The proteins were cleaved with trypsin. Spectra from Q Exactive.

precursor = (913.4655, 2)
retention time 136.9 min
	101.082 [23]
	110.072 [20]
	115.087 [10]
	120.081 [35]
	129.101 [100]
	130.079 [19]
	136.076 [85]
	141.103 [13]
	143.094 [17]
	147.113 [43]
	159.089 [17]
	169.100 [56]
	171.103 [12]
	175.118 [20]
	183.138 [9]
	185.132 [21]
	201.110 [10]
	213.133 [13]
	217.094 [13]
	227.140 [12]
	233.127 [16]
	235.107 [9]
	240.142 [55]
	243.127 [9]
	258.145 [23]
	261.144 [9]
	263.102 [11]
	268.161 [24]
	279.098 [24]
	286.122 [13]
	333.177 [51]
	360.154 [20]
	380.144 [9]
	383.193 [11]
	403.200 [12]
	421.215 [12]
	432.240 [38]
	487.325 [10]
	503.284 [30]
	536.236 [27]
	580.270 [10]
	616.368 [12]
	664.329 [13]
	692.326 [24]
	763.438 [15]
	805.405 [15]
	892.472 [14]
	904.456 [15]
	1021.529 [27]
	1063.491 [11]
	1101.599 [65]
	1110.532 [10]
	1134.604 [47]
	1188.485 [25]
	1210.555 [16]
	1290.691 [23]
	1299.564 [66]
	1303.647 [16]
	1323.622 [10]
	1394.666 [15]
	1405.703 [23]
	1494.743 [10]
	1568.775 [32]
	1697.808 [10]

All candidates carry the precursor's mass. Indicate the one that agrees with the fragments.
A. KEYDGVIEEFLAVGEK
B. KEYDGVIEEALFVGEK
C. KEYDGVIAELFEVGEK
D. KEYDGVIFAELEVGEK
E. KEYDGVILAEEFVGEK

The answer is A, KEYDGVIEEFLAVGEK. Number of matched b and y ions: 22 for A, 18 for B, 15 for C, 15 for D and 15 for E.

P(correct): 0.99
Fragment ions: 147.11 [y(1)]; 333.18 [y(3)]; 432.24 [y(4)]; 503.28 [y(5)]; 616.37 [y(6)]; 763.44 [y(7)]; 892.47 [y(8)]; 1021.53 [y(9)]; 1134.60 [y(10)]; 1290.69 [y(12)]; 1405.70 [y(13)]; 1568.78 [y(14)]; 1697.81 [y(15)]; 258.15 [b(2)]; 421.22 [b(3)]; 536.24 [b(4)]; 692.33 [b(6)]; 805.41 [b(7)]; 1063.49 [b(9)]; 1210.56 [b(10)]; 1323.62 [b(11)]; 1394.67 [b(12)]; 129.10 [y(1)-H2O]; 403.20 [b(3)-H2O]; 664.33 [a(6)]; 904.46 [precursor-H2O²⁺]; 279.10 [internal YD]; 120.08 [immonium F]; 136.08 [immonium Y]